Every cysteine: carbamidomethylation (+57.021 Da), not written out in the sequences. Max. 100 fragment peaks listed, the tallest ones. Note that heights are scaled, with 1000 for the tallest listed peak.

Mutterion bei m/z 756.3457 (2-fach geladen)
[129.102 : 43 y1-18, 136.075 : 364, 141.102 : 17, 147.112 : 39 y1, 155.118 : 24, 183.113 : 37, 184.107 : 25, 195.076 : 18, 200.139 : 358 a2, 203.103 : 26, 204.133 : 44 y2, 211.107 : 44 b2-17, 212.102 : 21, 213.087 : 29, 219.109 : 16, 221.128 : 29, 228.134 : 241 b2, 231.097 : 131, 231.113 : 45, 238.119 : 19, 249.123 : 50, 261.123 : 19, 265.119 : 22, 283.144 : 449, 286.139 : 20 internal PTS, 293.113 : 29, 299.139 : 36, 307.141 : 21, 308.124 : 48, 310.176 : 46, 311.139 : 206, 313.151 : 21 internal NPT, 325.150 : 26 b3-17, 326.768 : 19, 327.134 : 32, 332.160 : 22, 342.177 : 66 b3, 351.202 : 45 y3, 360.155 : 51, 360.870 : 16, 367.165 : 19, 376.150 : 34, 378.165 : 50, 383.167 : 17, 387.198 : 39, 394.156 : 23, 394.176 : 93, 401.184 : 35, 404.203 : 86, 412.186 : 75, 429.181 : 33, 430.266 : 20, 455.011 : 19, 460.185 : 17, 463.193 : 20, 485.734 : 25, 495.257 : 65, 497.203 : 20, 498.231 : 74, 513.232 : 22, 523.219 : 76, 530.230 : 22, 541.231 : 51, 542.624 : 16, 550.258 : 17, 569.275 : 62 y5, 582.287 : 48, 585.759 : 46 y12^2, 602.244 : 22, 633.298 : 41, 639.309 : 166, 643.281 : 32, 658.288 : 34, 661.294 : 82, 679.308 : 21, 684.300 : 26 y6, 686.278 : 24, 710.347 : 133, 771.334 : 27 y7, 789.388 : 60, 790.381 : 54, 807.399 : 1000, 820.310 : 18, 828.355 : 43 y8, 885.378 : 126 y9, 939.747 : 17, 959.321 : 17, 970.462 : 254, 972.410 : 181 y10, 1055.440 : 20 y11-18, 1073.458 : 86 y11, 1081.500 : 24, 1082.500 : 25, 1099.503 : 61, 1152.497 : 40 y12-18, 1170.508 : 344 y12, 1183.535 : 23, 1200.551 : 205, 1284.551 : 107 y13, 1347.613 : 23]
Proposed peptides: {"NINPTSGGSDSMFGK": "almost certain, 99%"}
Mods: none
Precursor error: +3.1 ppm
Backbone bonds with an ion: 12 of 14
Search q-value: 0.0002
From protein: Putative tail fiber protein gp53-like C-terminal domain-containing protein (Fjoh_2057, A5FI81)
Residues: 142-156
Organism: Flavobacterium johnsoniae
Further peaks fit a co-eluting peptide: YFTEYPAGSGQYK (2+, m/z 755.84): 310.176 is y2; 311.139 is b2; 412.186 is b3; 495.257 is y4; 541.231 is b4; 582.287 is y5; 639.309 is y6; 710.347 is y7; 807.399 is y8; 970.462 is y9; 1099.503 is y10; 1200.551 is y11; 1347.613 is y12

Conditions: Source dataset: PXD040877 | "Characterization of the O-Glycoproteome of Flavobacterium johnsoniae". Derived from Flavobacterium johnsoniae UW101. Recorded for this sample: strain: UW101; extract: SDS-PAGE gel bands, trypsin digest. The digest was prepared with trypsin. For these measurements the instrument was Orbitrap Fusion Lumos.